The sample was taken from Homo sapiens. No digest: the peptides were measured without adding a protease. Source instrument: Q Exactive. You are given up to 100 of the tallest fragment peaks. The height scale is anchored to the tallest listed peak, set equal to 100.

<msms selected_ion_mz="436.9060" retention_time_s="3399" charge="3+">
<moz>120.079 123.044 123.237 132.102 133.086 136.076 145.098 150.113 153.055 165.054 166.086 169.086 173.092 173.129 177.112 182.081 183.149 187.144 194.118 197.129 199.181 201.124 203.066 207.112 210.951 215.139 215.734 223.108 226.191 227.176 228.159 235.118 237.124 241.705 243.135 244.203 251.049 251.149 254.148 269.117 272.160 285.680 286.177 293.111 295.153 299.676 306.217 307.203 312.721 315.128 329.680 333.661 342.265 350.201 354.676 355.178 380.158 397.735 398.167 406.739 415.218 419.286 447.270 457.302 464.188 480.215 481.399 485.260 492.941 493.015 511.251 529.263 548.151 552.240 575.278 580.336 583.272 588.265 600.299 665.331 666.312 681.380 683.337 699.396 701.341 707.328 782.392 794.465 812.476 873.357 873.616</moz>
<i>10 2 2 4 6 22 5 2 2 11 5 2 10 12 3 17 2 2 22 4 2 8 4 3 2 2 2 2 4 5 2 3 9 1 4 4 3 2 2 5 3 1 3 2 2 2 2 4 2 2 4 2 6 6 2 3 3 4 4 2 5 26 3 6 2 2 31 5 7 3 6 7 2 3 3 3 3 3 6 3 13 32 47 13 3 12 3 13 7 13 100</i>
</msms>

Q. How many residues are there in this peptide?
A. Residues: 11.

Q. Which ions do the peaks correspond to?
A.
  681.380 b6-H2O
  136.076 Imm-Y
  182.081 y1
  794.465 b7-H2O
  699.396 b6
  812.476 b7
  350.201 b6 2+
  485.260 b4
  269.117 y2
  243.135 b4 2+
  397.735 b7-H2O 2+
  235.118 b2
  580.336 b5-H2O
  406.739 b7 2+
  299.676 b5 2+

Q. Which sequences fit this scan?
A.
1. HPHIITLIDSY [99%]

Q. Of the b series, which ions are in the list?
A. b2, b4, b5, b6 and b7.